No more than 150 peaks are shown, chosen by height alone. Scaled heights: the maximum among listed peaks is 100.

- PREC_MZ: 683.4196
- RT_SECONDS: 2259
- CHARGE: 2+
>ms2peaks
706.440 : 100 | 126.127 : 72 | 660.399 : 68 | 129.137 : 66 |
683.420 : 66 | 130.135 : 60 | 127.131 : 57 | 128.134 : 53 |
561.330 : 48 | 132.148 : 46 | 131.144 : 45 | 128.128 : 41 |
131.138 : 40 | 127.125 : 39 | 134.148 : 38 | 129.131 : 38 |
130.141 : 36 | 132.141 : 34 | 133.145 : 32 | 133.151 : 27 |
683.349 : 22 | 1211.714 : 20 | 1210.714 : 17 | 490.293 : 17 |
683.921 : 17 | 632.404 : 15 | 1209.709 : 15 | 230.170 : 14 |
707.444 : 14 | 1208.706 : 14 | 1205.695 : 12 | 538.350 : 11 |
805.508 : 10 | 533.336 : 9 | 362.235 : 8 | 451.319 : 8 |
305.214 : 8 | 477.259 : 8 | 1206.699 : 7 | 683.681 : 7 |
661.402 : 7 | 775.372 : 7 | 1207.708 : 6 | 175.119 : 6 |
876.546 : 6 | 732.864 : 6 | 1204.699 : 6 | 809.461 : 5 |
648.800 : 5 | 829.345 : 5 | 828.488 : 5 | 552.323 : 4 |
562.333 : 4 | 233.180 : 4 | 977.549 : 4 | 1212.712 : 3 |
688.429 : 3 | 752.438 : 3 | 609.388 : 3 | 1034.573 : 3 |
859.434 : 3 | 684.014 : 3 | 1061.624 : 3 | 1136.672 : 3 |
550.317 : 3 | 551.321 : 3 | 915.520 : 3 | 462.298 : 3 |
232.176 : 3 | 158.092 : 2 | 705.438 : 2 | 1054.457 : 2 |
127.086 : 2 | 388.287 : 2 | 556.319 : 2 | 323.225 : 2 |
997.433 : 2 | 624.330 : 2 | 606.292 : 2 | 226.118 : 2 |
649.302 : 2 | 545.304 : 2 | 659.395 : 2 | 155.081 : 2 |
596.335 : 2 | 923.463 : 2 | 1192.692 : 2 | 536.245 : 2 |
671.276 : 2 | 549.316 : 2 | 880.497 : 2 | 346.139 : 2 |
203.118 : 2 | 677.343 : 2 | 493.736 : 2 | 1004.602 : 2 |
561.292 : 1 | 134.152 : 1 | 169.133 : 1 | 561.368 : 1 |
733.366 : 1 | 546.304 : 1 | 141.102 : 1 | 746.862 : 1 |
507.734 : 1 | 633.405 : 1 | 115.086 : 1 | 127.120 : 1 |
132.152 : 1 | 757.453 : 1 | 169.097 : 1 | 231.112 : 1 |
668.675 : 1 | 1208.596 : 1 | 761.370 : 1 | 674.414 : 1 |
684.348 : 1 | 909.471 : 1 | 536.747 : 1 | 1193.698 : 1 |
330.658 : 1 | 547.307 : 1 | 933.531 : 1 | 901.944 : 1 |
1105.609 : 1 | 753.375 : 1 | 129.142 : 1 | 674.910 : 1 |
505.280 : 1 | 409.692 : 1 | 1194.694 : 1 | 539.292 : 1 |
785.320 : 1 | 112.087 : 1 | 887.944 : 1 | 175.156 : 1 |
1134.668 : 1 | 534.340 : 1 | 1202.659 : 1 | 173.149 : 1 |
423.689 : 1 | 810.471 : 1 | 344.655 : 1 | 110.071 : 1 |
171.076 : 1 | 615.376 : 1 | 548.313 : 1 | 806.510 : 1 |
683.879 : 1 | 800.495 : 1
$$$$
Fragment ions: 126.127 = reporter ion | 127.120 = reporter ion | 127.125 = reporter ion | 127.131 = reporter ion | 128.128 = reporter ion | 128.134 = reporter ion | 129.131 = reporter ion | 129.137 = reporter ion | 129.142 = reporter ion | 130.135 = reporter ion | 130.141 = reporter ion | 131.138 = reporter ion | 131.144 = reporter ion | 132.141 = reporter ion | 132.148 = reporter ion | 132.152 = reporter ion | 133.145 = reporter ion | 133.151 = reporter ion | 134.148 = reporter ion | 134.152 = reporter ion | 141.102 = int PA-CO | 169.097 = int PA | 305.214 = intact tag | 362.235 = b(1) | 451.319 = y(1) | 462.298 = a(2) | 490.293 = b(2) | 533.336 = a(3) | 534.340 = a(3) M+1 | 538.350 = y(2) | 561.330 = b(3) | 562.333 = b(3) M+1 | 609.388 = y(3) | 632.404 = a(4) | 633.405 = a(4) M+1 | 660.399 = b(4) | 661.402 = b(4) M+1 | 674.414 = parent-H2O 2+ | 674.910 = parent-H2O 2+ M+1 | 683.420 = parent 2+ | 683.921 = parent 2+ M+1 | 688.429 = y(4)-H2O | 706.440 = y(4) | 707.444 = y(4) M+1 | 757.453 = b(5) | 800.495 = a(6) | 805.508 = y(5) | 806.510 = y(5) M+1 | 828.488 = b(6) | 876.546 = y(6) | 915.520 = b(7) | 1004.602 = y(7)
Interpretation: [TMTpro]-GQAVPASK[TMTpro] (99%)
PTMs: a TMTpro tag on the N-terminus and a TMTpro tag on K8
Chemical formula: C48[13C]14H106N12[15N]4O17
Calculated monoisotopic mass: 1364.8273 Da
Precursor error: -1.9 ppm
Share of listed intensity explained: 79%
Bond coverage: 7 of 7
From protein: Synaptopodin (SYNPO, Q8N3V7)
Species: Homo sapiens

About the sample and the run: Sample from Homo sapiens. enzyme=trypsin. Instrument: Orbitrap Exploris 480; fragmentation: HCD.